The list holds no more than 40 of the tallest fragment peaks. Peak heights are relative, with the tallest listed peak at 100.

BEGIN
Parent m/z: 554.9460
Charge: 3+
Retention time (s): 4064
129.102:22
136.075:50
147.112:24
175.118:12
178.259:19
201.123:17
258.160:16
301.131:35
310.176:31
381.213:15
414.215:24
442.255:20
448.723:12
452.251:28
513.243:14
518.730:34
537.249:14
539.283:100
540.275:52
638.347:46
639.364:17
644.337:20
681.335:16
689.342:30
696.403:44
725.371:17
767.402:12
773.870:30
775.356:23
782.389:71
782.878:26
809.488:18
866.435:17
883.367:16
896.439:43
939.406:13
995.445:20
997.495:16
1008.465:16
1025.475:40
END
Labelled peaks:
y(1)-H2O	129.10
imm Y	136.08
y(1)	147.11
a(2)	258.16
y(2)	310.18
y(3)	381.21
b(3)	442.26
b(8) 2+	448.72
y(4)	452.25
b(9) 2+	513.24
y(10)-NH3 2+	518.73
y(5)	539.28
y(6)	638.35
y(13) 2+	689.34
b(6)	725.37
y(7)	767.40
y(14)-NH3 2+	773.87
b(7)	782.39
b(8)	896.44
b(9)-NH3	1008.47
b(9)	1025.48
Proposed sequence: VWRPADGNEVSAAYK [99%]
Elemental formula: C74H111N21O23
Matched intensity: 61%
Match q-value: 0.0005
Measured neutral mass: 1661.816 Da
Cleavage: one end was not made by the enzyme
Order not fixed by the main ion series: V1-W2, P4-D6

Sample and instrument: Protein digestion was performed with trypsin. The experiment used HCD for fragmentation.